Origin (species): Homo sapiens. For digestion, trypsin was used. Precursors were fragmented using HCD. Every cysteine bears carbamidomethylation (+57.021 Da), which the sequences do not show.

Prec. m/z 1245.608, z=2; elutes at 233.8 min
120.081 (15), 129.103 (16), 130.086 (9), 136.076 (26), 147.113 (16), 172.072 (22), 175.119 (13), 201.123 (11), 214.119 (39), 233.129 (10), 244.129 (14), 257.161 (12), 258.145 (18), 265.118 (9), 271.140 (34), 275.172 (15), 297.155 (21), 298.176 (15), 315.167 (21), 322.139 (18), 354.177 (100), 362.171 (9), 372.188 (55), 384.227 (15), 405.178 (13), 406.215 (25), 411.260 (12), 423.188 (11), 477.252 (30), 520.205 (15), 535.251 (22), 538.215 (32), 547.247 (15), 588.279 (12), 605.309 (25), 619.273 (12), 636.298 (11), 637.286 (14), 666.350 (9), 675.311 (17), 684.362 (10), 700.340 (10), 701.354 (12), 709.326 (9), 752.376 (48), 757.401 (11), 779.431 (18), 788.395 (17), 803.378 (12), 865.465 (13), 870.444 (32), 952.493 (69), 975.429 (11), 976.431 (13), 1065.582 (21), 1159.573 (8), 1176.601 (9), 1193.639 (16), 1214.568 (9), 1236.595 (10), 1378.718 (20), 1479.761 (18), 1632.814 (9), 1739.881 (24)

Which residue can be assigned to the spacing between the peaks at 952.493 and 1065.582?
The residue matching the gap of 113.089 is leucine or isoleucine (L/I), residue mass 113.084.

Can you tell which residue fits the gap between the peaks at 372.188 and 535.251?
A difference of 163.063 is observed; it matches tyrosine (Y), residue mass 163.063.

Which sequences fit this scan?
[Carbamyl]-AVTGYTDPYTGQQISLFQAMQK (99%)

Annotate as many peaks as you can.
120.081: imm. F
129.103: y1-H2O
130.086: y1-NH3
136.076: imm. Y
147.113: y1
201.123: internal VT
214.119: b2
257.161: y2-H2O
258.145: y2-NH3
265.118: internal YT
275.172: y2
297.155: b3-H2O
315.167: b3
322.139: internal TGY
354.177: b4-H2O
362.171: internal PYT
372.188: b4
406.215: y3
423.188: internal TGYT
477.252: y4
535.251: b5
588.279: y5-NH3
605.309: y5
636.298: b6
675.311: internal PYTGQQ
752.376: y6
865.465: y7
870.444: y15++
952.493: y8
1065.582: y9
1176.601: y10-NH3
1193.639: y10
1236.595: parent-H2O++
1378.718: y12
1479.761: y13
1739.881: y15